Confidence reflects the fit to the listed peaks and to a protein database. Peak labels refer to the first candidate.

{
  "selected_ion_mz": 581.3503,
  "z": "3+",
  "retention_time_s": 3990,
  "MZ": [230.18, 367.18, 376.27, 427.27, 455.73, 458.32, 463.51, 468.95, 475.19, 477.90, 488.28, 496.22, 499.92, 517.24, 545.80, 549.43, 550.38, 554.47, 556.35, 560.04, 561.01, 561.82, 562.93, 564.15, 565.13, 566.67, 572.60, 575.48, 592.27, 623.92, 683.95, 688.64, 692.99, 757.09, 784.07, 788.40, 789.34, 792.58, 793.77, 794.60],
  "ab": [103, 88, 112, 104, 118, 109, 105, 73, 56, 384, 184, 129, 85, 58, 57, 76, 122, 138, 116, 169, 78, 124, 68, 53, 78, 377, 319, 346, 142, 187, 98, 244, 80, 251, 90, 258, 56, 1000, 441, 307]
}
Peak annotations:
ion	m/z
y1	376.27
y3	592.27
y5	788.40
y7²⁺	623.92
y8²⁺	688.64
b1	367.18
b2	496.22
b3²⁺	427.27
b4²⁺	477.90
b8²⁺	683.95
y2-NH3	488.28
b4-H2O²⁺	468.95
b5-H2O²⁺	517.24
p-H2O³⁺	575.48
y5 iso1	789.34
First choice: (tmt)-HEK(tmt)TPVSEK(tmt) 99%
Precursor error: -3.0 ppm
Backbone bonds with an ion: 6 of 8
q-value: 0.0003
Measured neutral mass: 1741.029 Da
Termini: one end was not made by the enzyme
Order not fixed by the main ion series: P5-V6, S7-E8

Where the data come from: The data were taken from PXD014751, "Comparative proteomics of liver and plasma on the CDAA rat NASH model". The specimen is from Rattus norvegicus. The protease used was trypsin. The instrument was Orbitrap Fusion Lumos, and the fragmentation method was CID. Low-resolution MS/MS; allow 0.5 m/z on fragment masses.